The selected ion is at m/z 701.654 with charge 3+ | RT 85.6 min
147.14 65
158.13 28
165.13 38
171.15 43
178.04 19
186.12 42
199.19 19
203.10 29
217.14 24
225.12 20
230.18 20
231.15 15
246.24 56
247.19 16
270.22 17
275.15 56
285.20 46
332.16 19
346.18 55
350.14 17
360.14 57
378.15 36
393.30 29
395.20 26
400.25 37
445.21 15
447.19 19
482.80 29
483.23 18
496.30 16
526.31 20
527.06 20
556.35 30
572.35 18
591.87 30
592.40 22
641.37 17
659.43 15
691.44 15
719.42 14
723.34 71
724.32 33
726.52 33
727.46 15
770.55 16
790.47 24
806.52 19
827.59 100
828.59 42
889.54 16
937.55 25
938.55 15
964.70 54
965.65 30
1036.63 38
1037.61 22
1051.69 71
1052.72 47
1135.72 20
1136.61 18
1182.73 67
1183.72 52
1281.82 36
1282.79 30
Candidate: C[Pyro-carbamidomethyl]SFC[Carbamidomethyl]NAVVMSHGTLYFVK (0.75); else something else (0.25)
Identified fragments: 147.14 is y1; 203.10 is a2; 246.24 is y2; 350.14 is a3; 378.15 is b3; 393.30 is y3; 395.20 is y10^3+; 482.80 is y8^2+; 526.31 is y9^2+; 527.06 is b9^2+; 556.35 is y4; 591.87 is y10^2+; 641.37 is y11^2+; 723.34 is b6; 724.32 is b6 isotope; 726.52 is y13^2+; 770.55 is y6; 827.59 is y7; 828.59 is y7 isotope; 964.70 is y8; 965.65 is y8 isotope; 1051.69 is y9; 1052.72 is y9 isotope; 1182.73 is y10; 1183.72 is y10 isotope; 1281.82 is y11; 1282.79 is y11 isotope

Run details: Enzymatic digestion was performed using trypsin. Which fragmentation method? HCD. Fragment masses are of low resolution, good to about 0.5 m/z.